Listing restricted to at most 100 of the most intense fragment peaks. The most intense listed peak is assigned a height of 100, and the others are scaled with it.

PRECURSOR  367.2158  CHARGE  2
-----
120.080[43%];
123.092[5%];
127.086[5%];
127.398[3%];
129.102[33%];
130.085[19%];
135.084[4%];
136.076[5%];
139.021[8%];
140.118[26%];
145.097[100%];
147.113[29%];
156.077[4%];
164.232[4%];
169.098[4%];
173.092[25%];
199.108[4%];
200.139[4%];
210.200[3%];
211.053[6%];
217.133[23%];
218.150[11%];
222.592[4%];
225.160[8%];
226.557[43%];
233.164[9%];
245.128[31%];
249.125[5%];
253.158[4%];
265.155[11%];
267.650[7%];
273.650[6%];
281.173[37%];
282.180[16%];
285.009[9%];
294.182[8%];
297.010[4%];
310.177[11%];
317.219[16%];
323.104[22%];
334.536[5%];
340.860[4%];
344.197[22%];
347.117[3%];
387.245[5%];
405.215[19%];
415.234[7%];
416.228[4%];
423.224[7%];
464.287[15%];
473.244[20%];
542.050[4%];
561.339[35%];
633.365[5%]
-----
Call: TAPFVAK (98%)
Explained intensity: 59%; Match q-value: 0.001; Observed mass: 732.417 Da; Residues whose order the peaks leave open: T1-A2
Fragment annotation: 147.11 y1+ | 218.15 y2+ | 317.22 y3+ | 464.29 y4+ | 561.34 y5+ | 281.17 y5++ | 173.09 b2+ | 129.10 y1-H2O+ | 130.09 y1-NH3+ | 200.14 y2-H2O+ | 145.10 a2+ | 169.10 internal-AP | 217.13 internal-PF-CO | 245.13 internal-PF | 344.20 internal-PFV | 415.23 internal-APFV | 120.08 immonium F

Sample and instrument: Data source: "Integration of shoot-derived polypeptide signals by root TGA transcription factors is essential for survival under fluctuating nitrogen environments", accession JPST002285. The origin of the sample is Arabidopsis thaliana. Cleaved with trypsin. Acquisition: HCD on Orbitrap Exploris 480.